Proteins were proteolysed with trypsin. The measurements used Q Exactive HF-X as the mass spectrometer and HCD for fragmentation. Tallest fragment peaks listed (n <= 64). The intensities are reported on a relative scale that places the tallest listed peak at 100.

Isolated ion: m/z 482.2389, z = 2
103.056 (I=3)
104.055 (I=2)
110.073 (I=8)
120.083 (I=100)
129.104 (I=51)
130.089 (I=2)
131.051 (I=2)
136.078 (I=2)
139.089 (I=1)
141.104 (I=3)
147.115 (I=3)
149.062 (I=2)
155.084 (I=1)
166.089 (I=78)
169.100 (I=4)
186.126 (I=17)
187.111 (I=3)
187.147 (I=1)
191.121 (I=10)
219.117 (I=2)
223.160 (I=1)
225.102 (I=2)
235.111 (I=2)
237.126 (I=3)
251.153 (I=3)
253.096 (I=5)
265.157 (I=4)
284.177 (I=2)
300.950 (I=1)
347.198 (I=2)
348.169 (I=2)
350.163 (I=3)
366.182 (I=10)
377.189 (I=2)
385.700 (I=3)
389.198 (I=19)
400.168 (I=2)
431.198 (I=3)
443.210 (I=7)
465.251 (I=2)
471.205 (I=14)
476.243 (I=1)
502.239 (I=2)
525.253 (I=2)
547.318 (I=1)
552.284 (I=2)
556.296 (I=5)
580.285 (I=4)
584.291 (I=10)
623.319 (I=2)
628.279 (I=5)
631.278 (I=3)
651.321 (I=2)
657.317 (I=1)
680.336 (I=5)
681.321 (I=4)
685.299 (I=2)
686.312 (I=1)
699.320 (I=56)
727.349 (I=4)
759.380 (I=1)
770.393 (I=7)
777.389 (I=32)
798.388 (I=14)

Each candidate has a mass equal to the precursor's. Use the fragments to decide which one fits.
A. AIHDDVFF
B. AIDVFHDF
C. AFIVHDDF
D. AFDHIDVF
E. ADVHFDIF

Option D.

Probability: 95%
Assignments: 110.073 = Imm-H; 120.083 = Imm-F; 166.089 = y1; 191.121 = a2; 219.117 = b2; 223.160 = internal HI-CO; 225.102 = internal DH-CO; 251.153 = internal HI; 253.096 = internal DH; 265.157 = y2; 350.163 = b6++; 366.182 = internal DHI; 400.168 = internal FDH; 443.210 = a4; 465.251 = internal HIDV; 471.205 = b4; 556.296 = a5; 584.291 = b5; 699.320 = b6; 727.349 = y6-H2O; 770.393 = a7; 798.388 = b7